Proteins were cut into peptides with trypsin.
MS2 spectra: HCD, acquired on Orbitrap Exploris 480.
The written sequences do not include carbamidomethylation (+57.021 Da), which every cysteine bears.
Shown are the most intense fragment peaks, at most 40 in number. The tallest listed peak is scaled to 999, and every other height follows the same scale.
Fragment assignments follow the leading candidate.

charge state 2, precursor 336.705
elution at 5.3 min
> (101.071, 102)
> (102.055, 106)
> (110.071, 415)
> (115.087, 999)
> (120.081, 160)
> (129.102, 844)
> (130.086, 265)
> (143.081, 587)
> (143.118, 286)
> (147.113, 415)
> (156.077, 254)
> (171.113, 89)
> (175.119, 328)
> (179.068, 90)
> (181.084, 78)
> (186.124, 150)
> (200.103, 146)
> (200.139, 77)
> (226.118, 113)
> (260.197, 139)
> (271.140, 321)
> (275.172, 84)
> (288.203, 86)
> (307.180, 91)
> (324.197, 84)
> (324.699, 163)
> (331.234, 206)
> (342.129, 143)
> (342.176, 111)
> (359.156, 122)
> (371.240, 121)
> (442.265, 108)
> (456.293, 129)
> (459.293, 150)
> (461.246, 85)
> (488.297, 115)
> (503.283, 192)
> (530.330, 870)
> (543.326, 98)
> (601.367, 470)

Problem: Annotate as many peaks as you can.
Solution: 115.087 [a2]; 530.330 [y5]; 129.102 [y1-H2O]; 143.081 [b2]; 601.367 [y6]; 147.113 [y1]; 271.140 [int AAQ]; 130.086 [y1-NH3]; 331.234 [y3]; 459.293 [y4]; 186.124 [a3]; 200.103 [int AQ]; 260.197 [y2]; 342.176 [b4]; 442.265 [y4-NH3]; 101.071 [Imm-Q]

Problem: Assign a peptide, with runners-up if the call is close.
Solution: AAAQALK (99%)